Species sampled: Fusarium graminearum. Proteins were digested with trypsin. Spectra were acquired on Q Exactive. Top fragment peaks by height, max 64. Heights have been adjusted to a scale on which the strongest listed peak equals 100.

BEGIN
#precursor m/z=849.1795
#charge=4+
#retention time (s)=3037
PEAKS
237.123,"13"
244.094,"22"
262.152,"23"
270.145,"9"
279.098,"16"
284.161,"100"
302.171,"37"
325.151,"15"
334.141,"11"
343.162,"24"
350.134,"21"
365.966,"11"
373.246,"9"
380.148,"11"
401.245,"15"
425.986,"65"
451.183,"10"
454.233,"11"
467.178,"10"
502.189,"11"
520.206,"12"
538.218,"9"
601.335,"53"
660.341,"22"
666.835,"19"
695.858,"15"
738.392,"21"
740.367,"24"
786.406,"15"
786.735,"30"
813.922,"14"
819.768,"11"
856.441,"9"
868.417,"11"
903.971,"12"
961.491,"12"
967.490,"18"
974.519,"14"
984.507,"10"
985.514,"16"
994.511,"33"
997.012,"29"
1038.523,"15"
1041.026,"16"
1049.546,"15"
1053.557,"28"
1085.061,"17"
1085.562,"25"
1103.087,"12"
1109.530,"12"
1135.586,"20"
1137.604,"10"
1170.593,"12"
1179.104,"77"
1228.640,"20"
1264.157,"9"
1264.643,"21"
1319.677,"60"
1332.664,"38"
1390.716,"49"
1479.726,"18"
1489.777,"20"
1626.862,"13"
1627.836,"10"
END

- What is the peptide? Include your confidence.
  1. STLVSTYDAVSTAQTELHVAPIDQQHPLESR (high, 99%)

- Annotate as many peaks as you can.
  262.152 (y2+), 601.335 (y5+), 738.392 (y6+), 994.511 (y8+), 1109.530 (y9+), 1319.677 (y11+), 660.341 (y11++), 1390.716 (y12+), 695.858 (y12++), 1489.777 (y13+), 1626.862 (y14+), 813.922 (y14++), 985.514 (y17++), 1049.546 (y18++), 1085.061 (y19++), 1135.586 (y20++), 1179.104 (y21++), 786.406 (y21+++), 1228.640 (y22++), 1264.157 (y23++), 302.171 (b3+), 401.245 (b4+), 1264.643 (b24++), 1041.026 (y18-NH3++), 1170.593 (y21-NH3++), 284.161 (b3-H2O+), 373.246 (a4+), 244.094 (DQ internal), 279.098 (YD internal), 350.134 (YDA internal), 380.148 (TYD internal), 451.183 (TYDA internal), 454.233 (PIDQ internal), 467.178 (STYD internal), 786.735 (y21+++ 13C), 1085.562 (y19++ 13C)

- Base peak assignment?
  It is b3-H2O+ at m/z 284.161: the first 3 residues (STL), charge 1+ after loss of water.

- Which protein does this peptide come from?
  Oxysterol-binding protein (FUG_LOCUS55384, A0A2H3FNJ2, Gibberella zeae), residues 273 to 303.

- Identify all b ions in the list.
  b3, b4 and b24.

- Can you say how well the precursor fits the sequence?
  Error +1.2 ppm vs. calculated m/z 849.1785.